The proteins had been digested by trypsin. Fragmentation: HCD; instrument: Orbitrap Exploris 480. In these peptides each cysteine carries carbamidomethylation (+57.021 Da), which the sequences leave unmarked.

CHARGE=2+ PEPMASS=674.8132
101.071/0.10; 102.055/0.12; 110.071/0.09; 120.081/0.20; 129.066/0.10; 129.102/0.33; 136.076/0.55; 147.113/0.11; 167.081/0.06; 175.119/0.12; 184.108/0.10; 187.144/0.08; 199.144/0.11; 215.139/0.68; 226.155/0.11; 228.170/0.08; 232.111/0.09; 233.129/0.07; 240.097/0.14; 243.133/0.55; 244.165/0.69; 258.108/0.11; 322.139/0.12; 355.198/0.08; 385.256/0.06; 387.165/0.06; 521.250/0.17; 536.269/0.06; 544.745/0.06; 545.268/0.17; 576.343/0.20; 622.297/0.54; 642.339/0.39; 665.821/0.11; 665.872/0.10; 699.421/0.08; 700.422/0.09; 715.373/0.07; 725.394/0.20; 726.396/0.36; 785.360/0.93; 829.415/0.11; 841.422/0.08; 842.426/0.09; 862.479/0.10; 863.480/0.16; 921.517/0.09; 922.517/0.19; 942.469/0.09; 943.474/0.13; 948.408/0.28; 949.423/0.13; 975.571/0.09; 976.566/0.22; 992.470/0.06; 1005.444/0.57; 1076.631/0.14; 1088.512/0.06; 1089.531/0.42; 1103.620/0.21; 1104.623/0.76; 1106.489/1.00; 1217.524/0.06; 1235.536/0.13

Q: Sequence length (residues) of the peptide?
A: Peptide length = 11 residues.

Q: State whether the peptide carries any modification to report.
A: No, nothing to report.

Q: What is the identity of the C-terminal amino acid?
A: Arginine (R).

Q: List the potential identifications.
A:
1) LETGYYTTNMR [0.99]

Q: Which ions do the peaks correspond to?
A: y1 (175.119); y4 (521.250); y5 (622.297); y6 (785.360); y8 (1005.444); y9 (1106.489); y10 (1235.536); b2 (243.133); y9-H2O++ (544.745); y10-H2O (1217.524); a2 (215.139); int. TGY (322.139); immonium E (102.055); immonium Y (136.076)

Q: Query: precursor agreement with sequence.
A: The calculated m/z comes out at 674.8137, for an error of -0.8 ppm.

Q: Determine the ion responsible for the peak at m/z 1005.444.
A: m/z 1005.444 is labelled y8, which refers to the last 8 residues (GYYTTNMR), charge 1+.

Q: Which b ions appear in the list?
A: b2.